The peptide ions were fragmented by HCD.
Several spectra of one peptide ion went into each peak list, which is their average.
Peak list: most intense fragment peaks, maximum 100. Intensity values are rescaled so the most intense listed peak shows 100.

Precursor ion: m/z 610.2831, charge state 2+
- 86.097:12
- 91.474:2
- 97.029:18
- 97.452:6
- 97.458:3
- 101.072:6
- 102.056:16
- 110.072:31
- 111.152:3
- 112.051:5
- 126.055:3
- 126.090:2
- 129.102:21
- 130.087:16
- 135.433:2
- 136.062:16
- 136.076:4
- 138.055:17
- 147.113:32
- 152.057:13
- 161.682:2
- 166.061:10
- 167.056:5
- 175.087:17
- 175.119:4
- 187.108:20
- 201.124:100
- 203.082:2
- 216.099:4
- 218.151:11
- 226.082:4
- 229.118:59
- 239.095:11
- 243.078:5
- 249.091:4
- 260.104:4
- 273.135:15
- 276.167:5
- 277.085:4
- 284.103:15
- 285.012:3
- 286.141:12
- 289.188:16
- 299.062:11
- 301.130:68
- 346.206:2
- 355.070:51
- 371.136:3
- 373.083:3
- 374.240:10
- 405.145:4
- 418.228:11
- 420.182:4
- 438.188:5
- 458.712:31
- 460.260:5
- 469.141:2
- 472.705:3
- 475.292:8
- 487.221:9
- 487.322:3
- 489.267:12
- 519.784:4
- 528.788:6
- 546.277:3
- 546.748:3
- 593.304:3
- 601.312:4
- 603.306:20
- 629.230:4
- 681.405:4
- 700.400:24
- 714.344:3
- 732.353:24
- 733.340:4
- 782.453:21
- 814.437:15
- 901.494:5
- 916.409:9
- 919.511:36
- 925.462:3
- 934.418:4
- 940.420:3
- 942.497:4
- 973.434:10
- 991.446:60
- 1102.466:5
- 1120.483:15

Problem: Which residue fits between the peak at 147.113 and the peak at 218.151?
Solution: Observed difference: 71.038. Matching residue: alanine (A). Residue mass: 71.037.

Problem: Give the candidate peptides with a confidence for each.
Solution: VEG[Oxidation]WENAEAAK
Match confidence: very strong, 99%

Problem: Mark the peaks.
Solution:
201.124	a2
991.446	y9
229.118	b2
147.113	y1
732.353	y7
129.102	y1-H2O
603.306	y6
289.188	y3
130.087	y1-NH3
102.056	E immonium
1120.483	y10
489.267	y5
418.228	y4
218.151	y2
973.434	y9-H2O
487.221	y9-H2O(2+)
1102.466	y10-H2O
714.344	y7-H2O

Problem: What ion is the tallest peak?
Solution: m/z 201.124 is identified as a2, representing the first 2 residues (VE), charge 1+, minus CO.

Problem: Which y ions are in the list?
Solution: y1, y2, y3, y4, y5, y6, y7, y9 and y10.

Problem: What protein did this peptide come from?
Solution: Inorganic pyrophosphatase (ppa, P0A7A9), residues 153 to 163.